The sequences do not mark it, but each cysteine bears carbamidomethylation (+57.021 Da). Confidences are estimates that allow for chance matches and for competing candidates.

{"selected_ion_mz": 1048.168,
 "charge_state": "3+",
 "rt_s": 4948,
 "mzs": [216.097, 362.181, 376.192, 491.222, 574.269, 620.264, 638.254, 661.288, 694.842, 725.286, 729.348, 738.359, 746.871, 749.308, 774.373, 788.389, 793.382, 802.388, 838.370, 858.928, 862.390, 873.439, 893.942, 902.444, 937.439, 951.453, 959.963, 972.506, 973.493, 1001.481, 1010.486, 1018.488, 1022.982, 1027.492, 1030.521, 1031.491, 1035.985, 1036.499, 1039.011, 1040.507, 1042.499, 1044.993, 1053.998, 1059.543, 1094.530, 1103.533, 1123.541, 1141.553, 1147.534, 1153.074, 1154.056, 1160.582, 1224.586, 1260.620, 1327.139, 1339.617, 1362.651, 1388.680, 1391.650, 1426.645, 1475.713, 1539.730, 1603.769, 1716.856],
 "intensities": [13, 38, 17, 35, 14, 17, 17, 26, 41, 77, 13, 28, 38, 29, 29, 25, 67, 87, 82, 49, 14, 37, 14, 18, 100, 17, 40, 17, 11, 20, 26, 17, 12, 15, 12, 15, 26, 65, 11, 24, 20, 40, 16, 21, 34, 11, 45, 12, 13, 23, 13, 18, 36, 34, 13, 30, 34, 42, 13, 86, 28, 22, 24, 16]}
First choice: (-17.03)-QIHEEEIRELQSQISDTSVVLSM(+15.99)DNSR (prob. 0.99)
Modifications: cyclisation to pyroglutamate on the N-terminus and oxidation on M23
Elemental formula: C129H212N38O51S
Monoisotopic mass: 3141.4884 Da
Protein match: Keratin, type II cytoskeletal 8 (Krt8, P11679)
Residues: 232-258
Species: Mus musculus
Neutral mass: 3141.482 Da
Order taken from the database: Q1-H3, M23-D24, N25-R27
Interpreted peaks: 216.097 = int. QS | 362.181 = b3 | 376.192 = y3 | 491.222 = b4 | 574.269 = b9^2 | 620.264 = b5 | 638.254 = y5 | 661.288 = y6-64 | 694.842 = b11^2 | 725.286 = y6 | 729.348 = b12-18^2 | 738.359 = b12^2 | 749.308 = b6 | 774.373 = y7-64 | 793.382 = b13-18^2 | 802.388 = b13^2 | 838.370 = y7 | 858.928 = b14^2 | 862.390 = b7 | 873.439 = y8-64 | 902.444 = b15^2 | 937.439 = y8 | 951.453 = b16-17^2 | 959.963 = b16^2 | 972.506 = y9-64 | 1010.486 = b17^2 | 1018.488 = b8 | 1036.499 = y9 | 1042.499 = precursor-17^3 | 1044.993 = b18-18^2 | 1053.998 = b18^2 | 1059.543 = y10-64 | 1094.530 = b19-18^2 | 1103.533 = b19^2 | 1123.541 = y10 | 1147.534 = b9 | 1153.074 = b20^2 | 1160.582 = y11-64 | 1224.586 = y11 | 1260.620 = b10 | 1339.617 = y12 | 1362.651 = y13-64 | 1388.680 = b11 | 1426.645 = y13 | 1475.713 = b12 | 1539.730 = y14 | 1603.769 = b13 | 1716.856 = b14

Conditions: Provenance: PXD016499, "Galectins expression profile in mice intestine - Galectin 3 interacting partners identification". Taxon: Mus musculus. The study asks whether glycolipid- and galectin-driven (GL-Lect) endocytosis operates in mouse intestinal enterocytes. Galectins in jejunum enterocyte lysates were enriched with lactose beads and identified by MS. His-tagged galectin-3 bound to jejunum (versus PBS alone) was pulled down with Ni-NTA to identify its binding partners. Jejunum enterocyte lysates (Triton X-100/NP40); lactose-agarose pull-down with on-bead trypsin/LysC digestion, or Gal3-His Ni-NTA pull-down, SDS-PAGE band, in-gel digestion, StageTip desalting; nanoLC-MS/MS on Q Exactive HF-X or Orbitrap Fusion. Sample conditions: strain: C57BL/6; material: jejunum enterocytes. The enzyme used for digestion was trypsin. MS/MS fragmentation: HCD.